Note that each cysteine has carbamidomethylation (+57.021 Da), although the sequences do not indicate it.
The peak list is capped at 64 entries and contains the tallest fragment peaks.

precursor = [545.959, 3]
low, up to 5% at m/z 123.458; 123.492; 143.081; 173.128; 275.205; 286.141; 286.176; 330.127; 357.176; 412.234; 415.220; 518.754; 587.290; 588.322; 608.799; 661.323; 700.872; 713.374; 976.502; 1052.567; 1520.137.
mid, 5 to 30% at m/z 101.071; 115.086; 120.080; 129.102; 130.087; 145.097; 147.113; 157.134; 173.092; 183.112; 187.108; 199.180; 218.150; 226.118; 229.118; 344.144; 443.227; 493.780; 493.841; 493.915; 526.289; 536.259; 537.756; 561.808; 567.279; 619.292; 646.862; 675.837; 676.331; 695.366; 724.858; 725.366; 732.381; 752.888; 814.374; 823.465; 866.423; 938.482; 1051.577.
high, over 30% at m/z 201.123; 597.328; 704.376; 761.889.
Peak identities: 147.113 [y1] | 218.150 [y2] | 567.279 [y5] | 695.366 [y6] | 823.465 [y7] | 412.234 [y7++] | 938.482 [y8] | 1051.577 [y9] | 526.289 [y9++] | 561.808 [y10++] | 597.328 [y11++] | 646.862 [y12++] | 704.376 [y13++] | 761.889 [y14++] | 229.118 [b2] | 344.144 [b3] | 129.102 [y1-H2O] | 130.087 [y1-NH3] | 588.322 [y11-H2O++] | 752.888 [y14-H2O++] | 1052.567 [b10-NH3] | 201.123 [a2] | 115.086 [AA-CO internal] | 143.081 [AA internal] | 286.141 [DVA internal] | 330.127 [DDV internal] | 357.176 [DVAA internal]
First choice: IDDVAALDKKGYEAK
Confidence: confident
Modifications: none
Elemental formula: C72H118N18O25
Calculated mass: 1634.8516 Da
Matched intensity: 62%
Bonds covered: 12 of 14
Source protein: Glycogen phosphorylase, liver form (PYGL, P06737)
Location: 716-730
Protein's organism: Homo sapiens

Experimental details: Sample: Homo sapiens. Sample conditions: clinical group: acute myeloid leukemia; method: Q Exactive LC-MS/MS. Digested with trypsin. Peptide fragmentation: HCD.